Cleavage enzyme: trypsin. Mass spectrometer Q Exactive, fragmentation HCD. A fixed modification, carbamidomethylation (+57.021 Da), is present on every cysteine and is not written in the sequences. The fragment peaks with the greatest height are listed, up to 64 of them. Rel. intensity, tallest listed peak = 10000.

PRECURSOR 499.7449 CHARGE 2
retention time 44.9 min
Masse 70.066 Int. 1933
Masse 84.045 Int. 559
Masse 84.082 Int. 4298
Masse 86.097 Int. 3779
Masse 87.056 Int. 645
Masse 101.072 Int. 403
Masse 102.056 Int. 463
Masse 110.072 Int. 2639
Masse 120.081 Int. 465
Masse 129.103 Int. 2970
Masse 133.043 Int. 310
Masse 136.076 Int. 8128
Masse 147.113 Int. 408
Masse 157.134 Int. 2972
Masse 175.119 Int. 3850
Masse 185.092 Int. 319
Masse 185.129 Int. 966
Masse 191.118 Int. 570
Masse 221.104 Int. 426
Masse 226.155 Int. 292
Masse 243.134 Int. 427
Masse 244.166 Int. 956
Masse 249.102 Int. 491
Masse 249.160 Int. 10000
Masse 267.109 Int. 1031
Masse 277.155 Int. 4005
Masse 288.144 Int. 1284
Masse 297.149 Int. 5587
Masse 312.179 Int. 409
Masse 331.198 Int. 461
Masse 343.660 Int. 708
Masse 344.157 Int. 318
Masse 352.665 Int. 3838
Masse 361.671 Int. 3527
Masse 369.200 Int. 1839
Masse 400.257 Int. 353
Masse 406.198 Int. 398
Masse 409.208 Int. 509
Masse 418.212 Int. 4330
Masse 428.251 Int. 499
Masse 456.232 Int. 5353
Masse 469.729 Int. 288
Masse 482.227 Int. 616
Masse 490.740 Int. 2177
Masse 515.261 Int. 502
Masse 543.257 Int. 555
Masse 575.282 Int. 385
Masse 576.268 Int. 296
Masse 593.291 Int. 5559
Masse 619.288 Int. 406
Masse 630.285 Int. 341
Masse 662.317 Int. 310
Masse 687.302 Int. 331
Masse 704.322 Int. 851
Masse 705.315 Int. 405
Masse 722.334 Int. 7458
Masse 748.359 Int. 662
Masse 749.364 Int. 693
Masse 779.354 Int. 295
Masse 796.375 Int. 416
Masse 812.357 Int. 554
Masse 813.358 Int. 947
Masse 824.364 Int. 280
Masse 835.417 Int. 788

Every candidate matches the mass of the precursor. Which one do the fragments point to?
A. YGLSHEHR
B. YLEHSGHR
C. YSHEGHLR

B, that is, YLEHSGHR. Compare the matched b and y ions: 7 for A, 16 for B and 4 for C.

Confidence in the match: 99%
Peak labels:
| m/z | ion |
|---|---|
| 249.16 | a2+ |
| 136.08 | immonium Y |
| 722.33 | y6+ |
| 297.15 | y5++ |
| 593.29 | y5+ |
| 456.23 | y4+ |
| 418.21 | y7++ |
| 277.16 | b2+ |
| 175.12 | y1+ |
| 352.67 | y6-H2O++ |
| 86.10 | immonium L/I |
| 361.67 | y6++ |
| 110.07 | immonium H |
| 490.74 | p-H2O++ |
| 369.20 | y3+ |
| 288.14 | y5-H2O++ |
| 267.11 | int EH |
| 704.32 | y6-H2O+ |
| 835.42 | y7+ |
| 84.05 | immonium E-H2O |
| 543.26 | b4+ |
| 409.21 | y7-H2O++ |
| 515.26 | a4+ |
| 102.06 | immonium E |
| 243.13 | int LE |
| 796.38 | a7+ |
| 312.18 | y2+ |
| 406.20 | b3+ |
| 575.28 | y5-H2O+ |
| 630.29 | b5+ |
| 344.16 | b6++ |
| 576.27 | y5-NH3+ |
| 824.36 | b7+ |